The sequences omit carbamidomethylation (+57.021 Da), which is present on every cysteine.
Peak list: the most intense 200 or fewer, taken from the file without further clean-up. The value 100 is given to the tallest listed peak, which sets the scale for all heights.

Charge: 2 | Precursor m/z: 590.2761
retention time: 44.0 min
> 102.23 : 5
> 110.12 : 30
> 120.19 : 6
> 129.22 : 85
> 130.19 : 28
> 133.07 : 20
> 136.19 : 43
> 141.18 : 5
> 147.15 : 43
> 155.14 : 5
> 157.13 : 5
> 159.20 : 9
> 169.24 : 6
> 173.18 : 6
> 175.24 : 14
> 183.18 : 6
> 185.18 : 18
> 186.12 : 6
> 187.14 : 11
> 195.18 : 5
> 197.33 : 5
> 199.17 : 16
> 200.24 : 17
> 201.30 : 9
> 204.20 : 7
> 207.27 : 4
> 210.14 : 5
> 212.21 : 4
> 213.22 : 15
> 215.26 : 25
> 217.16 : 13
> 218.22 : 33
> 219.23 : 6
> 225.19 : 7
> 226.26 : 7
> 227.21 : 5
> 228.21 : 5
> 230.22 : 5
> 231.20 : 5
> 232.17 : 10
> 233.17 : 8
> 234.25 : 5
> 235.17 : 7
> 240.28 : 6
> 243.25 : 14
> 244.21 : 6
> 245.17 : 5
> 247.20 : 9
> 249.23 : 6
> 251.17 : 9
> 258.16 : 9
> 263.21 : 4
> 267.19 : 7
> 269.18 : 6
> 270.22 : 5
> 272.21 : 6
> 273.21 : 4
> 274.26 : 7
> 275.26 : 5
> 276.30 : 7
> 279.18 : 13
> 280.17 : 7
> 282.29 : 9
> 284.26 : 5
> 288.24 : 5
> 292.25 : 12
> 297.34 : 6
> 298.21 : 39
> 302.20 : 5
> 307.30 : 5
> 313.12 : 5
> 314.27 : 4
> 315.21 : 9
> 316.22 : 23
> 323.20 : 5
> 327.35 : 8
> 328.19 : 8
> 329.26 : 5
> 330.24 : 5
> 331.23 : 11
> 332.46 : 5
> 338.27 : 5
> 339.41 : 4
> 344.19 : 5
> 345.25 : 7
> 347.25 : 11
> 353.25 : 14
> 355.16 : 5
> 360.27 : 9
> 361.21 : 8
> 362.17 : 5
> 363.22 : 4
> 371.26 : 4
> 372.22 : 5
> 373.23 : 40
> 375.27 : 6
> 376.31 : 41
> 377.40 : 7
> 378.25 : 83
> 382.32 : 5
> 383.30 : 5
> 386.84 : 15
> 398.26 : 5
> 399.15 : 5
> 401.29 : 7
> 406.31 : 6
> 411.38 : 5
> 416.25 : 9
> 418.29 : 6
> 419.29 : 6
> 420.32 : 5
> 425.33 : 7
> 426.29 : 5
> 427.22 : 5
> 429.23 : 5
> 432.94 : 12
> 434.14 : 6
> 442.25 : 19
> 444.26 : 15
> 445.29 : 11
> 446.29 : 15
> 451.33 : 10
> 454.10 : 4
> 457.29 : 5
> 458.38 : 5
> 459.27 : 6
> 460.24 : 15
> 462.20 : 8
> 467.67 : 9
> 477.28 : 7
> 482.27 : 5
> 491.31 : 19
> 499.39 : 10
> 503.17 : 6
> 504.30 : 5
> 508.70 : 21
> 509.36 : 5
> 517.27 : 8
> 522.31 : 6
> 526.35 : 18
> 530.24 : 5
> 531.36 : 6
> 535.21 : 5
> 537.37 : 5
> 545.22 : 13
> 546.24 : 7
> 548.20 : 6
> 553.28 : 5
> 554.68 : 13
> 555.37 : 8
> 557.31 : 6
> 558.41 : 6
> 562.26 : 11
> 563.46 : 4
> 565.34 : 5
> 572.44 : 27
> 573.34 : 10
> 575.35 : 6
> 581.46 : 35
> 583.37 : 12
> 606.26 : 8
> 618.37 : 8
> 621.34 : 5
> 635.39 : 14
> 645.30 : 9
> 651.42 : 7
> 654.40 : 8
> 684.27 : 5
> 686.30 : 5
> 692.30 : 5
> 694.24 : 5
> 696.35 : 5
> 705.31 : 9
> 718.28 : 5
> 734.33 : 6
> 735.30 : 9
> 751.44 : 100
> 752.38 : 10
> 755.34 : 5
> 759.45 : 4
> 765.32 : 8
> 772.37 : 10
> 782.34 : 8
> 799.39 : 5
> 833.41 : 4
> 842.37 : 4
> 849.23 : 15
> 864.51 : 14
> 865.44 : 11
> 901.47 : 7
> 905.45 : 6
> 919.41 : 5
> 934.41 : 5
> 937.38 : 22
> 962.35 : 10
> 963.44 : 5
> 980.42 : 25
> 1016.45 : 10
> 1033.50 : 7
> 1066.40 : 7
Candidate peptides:
1) YDEHW(+3.99)NLAK (90%)
Mods: oxidation to kynurenine on W5
Fragment assignments: 129.22 [y1-H2O]; 147.15 [y1]; 581.46 [prec-H2O^2+]; 218.22 [y2]; 110.12 [imm. H]; 200.24 [y2-H2O]; 386.84 [y6^2+]; 849.23 [b6]; 635.39 [y5]; 279.18 [b2]; 545.22 [b4]; 331.23 [y3]; 451.33 [y7^2+]; 772.37 [y6]; 962.35 [b7]; 1016.45 [y8]; 251.17 [a2]; 735.30 [b5]; 618.37 [y5-NH3]; 901.47 [y7]; 1033.50 [b8]; 963.44 [b7 isotope]

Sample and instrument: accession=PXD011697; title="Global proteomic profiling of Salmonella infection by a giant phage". The biological material was derived from Salmonella phage SPN3US. Protein digestion was performed with trypsin. MS instrument: Orbitrap Fusion Lumos. Fragment m/z values are accurate only to about 0.5.